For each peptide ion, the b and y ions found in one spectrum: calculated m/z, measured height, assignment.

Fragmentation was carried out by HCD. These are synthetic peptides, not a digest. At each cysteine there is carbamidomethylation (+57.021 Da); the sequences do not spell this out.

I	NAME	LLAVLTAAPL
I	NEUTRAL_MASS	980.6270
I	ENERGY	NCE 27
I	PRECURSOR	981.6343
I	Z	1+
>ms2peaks
227.175[12] = b2;229.155[58] = y2;298.213[56] = b3;300.192[12] = y3;397.281[93] = b4;472.277[5] = y5;
510.365[35] = b5;585.361[5] = y6;611.413[37] = b6;682.450[98] = b7;753.487[100] = b8

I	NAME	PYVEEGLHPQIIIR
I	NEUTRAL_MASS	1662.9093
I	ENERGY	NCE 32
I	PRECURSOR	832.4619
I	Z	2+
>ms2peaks
175.119[16] = y1;261.123[61] = b2;288.203[6] = y2;360.192[22] = b3;401.287[9] = y3;438.774[7] = y7(2+);
463.224[8] = b8(2+);489.234[14] = b4;514.371[3] = y4;523.827[5] = y9(2+);588.348[6] = y10(2+);618.277[6] = b5;
642.430[4] = y5;652.870[11] = y11(2+);675.298[8] = b6;702.404[22] = y12(2+);739.482[100] = y6;783.936[13] = y13(2+);
788.383[9] = b7;876.541[50] = y7;925.441[23] = b8;989.625[9] = y8;1046.647[34] = y9;1150.553[2] = b10;
1175.690[21] = y10;1263.637[2] = b11;1304.732[28] = y11;1403.801[14] = y12;1566.864[2] = y13

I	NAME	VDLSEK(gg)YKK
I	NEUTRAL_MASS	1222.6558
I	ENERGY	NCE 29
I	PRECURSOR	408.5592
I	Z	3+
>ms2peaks
147.113[33] = y1;215.103[25] = b2;275.208[15] = y2;340.708[3] = y4(2+);405.229[6] = y5(2+);438.271[16] = y3;
448.745[63] = y6(2+);505.287[55] = y7(2+);562.801[71] = y8(2+);680.409[22] = y4;809.452[29] = y5;896.484[100] = y6

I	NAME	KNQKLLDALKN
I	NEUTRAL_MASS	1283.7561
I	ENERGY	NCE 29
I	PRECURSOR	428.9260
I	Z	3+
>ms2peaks
133.061[100] = y1;243.145[7] = b2;261.156[49] = y2;306.695[27] = b5(2+);337.198[9] = y6(2+);363.237[16] = b6(2+);
371.204[18] = b3;374.240[18] = y3;420.751[13] = b7(2+);445.277[38] = y4;456.269[13] = b8(2+);457.787[7] = y8(2+);
499.299[42] = b4;512.811[18] = b9(2+);521.816[9] = y9(2+);560.304[80] = y5;576.859[18] = b10(2+);578.838[38] = y10(2+);
612.383[27] = b5;673.388[40] = y6;725.467[9] = b6;786.472[11] = y7;840.494[4] = b7;911.531[11] = b8;
914.567[4] = y8;1024.615[22] = b9

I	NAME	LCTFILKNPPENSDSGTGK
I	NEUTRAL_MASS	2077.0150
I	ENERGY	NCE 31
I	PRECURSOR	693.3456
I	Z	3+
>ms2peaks
147.113[22] = y1;274.122[100] = b2;362.203[70] = y4;375.170[27] = b3;522.238[47] = b4;544.746[10] = y11(2+);
635.322[52] = b5;665.815[57] = y13(2+);722.357[31] = y14(2+);748.406[21] = b6;778.899[31] = y15(2+);852.434[21] = y16(2+);
902.957[41] = y17(2+);982.973[18] = y18(2+);1088.485[4] = y11;1330.623[28] = y13;1443.707[9] = y14

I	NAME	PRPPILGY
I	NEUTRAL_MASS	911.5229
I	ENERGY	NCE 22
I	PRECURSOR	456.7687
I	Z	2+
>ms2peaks
182.081[49] = y1;239.103[100] = y2;254.161[61] = b2;281.179[7] = b5(2+);337.721[21] = b6(2+);352.187[24] = y3;
366.232[28] = b7(2+);448.267[3] = b4;561.351[58] = b5;659.376[51] = y6;674.435[81] = b6;731.456[37] = b7;
815.477[1] = y7

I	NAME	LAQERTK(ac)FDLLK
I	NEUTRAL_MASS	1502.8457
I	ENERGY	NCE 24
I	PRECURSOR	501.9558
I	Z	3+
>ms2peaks
147.113[2] = y1;185.128[12] = b2;260.197[1] = y2;313.187[1] = b3;373.281[2] = y3;435.246[1] = b7(2+);
531.819[3] = y8(2+);566.293[2] = b9(2+);596.340[16] = y9(2+);635.376[2] = y5;660.370[100] = y10(2+);695.888[78] = y11(2+)

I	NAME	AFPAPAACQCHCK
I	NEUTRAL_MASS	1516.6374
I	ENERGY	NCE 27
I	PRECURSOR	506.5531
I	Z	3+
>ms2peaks
147.113[3] = y1;219.113[7] = b2;307.143[4] = y2;482.183[3] = y7(2+);517.702[3] = y8(2+);566.228[100] = y9(2+);
601.747[14] = y10(2+);604.233[1] = y4;650.273[47] = y11(2+);892.322[3] = y6;914.419[1] = b9;963.359[3] = y7;
1034.396[2] = y8;1131.449[5] = y9

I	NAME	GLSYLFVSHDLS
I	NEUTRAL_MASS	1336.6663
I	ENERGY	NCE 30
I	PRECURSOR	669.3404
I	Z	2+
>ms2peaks
106.050[36] = y1;110.071[10] = imm(H);171.113[70] = b2;219.134[2] = y2;258.145[61] = b3;421.208[24] = b4;
459.240[4] = y8(2+);471.220[53] = y4;534.292[12] = b5;558.252[81] = y5;657.320[49] = y6;681.361[7] = b6;
780.429[3] = b7;804.389[100] = y7;917.473[61] = y8;1080.536[21] = y9;1119.547[31] = b10;1167.568[31] = y10

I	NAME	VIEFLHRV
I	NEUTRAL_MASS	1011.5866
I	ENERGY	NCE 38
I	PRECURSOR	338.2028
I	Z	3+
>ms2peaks
206.127[29] = y3(2+);213.160[5] = b2;262.669[11] = y4(2+);274.187[41] = y2;336.203[3] = y5(2+);411.246[100] = y3;
524.330[59] = y4;671.399[42] = y5;800.441[25] = y6

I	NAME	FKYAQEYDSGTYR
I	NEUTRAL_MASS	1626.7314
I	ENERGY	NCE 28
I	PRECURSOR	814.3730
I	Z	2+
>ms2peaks
175.119[6] = y1;276.171[60] = b2;439.234[33] = b3;496.251[5] = y4;510.271[13] = b4;559.741[2] = y9(2+);
583.283[39] = y5;638.330[9] = b5;676.791[3] = y11(2+);698.310[16] = y6;740.839[34] = y12(2+);767.372[9] = b6;
861.374[35] = y7;930.436[4] = b7;990.416[42] = y8;1045.463[14] = b8;1118.475[42] = y9;1189.512[62] = y10;
1352.575[100] = y11;1453.627[1] = b12

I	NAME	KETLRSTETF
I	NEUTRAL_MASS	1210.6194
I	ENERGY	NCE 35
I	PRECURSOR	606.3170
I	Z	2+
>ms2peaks
166.086[100] = y1;258.145[16] = b2;267.134[69] = y2;359.193[4] = b3;408.732[4] = b7(2+);473.254[25] = b8(2+);
523.777[25] = b9(2+);628.378[5] = b5;740.357[7] = y6;816.457[4] = b7;853.441[9] = y7;945.500[22] = b8;
954.489[51] = y8;1046.548[4] = b9;1083.532[20] = y9

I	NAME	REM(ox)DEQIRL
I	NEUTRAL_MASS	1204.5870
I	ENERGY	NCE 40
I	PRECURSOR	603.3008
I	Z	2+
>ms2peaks
132.102[12] = y1;286.151[19] = b2;288.203[19] = y2;401.287[6] = y3;529.346[31] = y4;537.753[19] = b8(2+);
548.213[38] = b4;658.388[100] = y5;677.256[25] = b5;773.415[25] = y6;805.315[31] = b6;918.399[6] = b7